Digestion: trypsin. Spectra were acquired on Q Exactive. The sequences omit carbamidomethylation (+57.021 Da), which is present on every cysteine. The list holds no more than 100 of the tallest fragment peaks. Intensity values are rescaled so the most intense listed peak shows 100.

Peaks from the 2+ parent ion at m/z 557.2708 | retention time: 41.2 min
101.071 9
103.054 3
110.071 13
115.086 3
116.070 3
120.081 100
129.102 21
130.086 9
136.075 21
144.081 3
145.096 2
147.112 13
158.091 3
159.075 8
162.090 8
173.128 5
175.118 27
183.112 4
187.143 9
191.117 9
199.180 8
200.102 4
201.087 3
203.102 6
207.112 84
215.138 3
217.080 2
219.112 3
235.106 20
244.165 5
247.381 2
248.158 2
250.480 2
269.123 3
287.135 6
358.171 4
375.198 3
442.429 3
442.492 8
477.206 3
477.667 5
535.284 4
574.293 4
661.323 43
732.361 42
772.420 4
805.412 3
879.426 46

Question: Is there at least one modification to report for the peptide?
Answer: Negative.

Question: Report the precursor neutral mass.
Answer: (m/z − 1.00728) × 2 = 1112.527 Da.

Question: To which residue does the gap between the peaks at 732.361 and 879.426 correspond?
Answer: Observed 147.065, residue mass 147.068, matched to phenylalanine (F).

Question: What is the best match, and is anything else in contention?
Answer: SFFASAQAER, 99%

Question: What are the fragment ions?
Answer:
Q immonium 101.071
F immonium 120.081
y1-17 158.091
int. AS 159.075
y1 175.118
int. FA-28 191.117
int. AQ 200.102
int. AE 201.087
a2 207.112
int. FA 219.112
b2 235.106
y2-17 287.135
y3-17 358.171
y3 375.198
y5 574.293
y6 661.323
y7 732.361
y8 879.426

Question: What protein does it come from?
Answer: Tetratricopeptide repeat protein (HMPREF9195_01220, A0AA87NQQ2, Treponema medium), residues 115 to 124.